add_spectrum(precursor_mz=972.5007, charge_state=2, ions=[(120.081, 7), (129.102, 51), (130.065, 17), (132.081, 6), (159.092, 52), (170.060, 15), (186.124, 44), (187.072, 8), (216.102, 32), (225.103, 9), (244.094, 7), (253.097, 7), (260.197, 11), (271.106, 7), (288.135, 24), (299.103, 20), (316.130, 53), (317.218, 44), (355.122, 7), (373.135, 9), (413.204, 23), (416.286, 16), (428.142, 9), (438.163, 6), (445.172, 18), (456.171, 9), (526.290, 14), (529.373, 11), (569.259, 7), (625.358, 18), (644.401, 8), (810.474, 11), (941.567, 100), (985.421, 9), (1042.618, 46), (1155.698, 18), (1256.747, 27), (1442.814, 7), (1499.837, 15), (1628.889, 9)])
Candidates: {"WEEGGETLTPSLDLVGKI": 0.99}
Modified residues: none; Chemical formula: C87H138N20O30; Calculated monoisotopic mass: 1942.9888 Da; Error: -1.0 ppm; Explained intensity: 73%; Backbone bonds with an ion: 12 of 17; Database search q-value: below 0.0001; Precursor neutral mass: 1942.987 Da; Order taken from the database: W1-E2, G5-E6, P10-L12, K17-I18
Fragment matches: {"immonium W": 159.092, "internal GK": 186.124, "internal EG": 187.072, "internal EGG": 244.094, "y2": 260.197, "a2": 288.135, "b2": 316.130, "y3": 317.218, "internal EEGG": 373.135, "internal PSLD": 413.204, "y4": 416.286, "b3": 445.172, "internal PSLDL": 526.290, "y5": 529.373, "internal PSLDLV": 625.358, "y6": 644.401, "y9": 941.567, "b9-H2O": 985.421, "y10": 1042.618, "y11": 1155.698, "y12": 1256.747, "y14": 1442.814, "y15": 1499.837, "y16": 1628.889}

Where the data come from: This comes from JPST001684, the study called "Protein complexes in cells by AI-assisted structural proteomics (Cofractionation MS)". The sample was taken from Bacillus subtilis subsp. subtilis str. 168. Sample details: strain: 168. Digestion was done with trypsin. These spectra were measured on Q Exactive.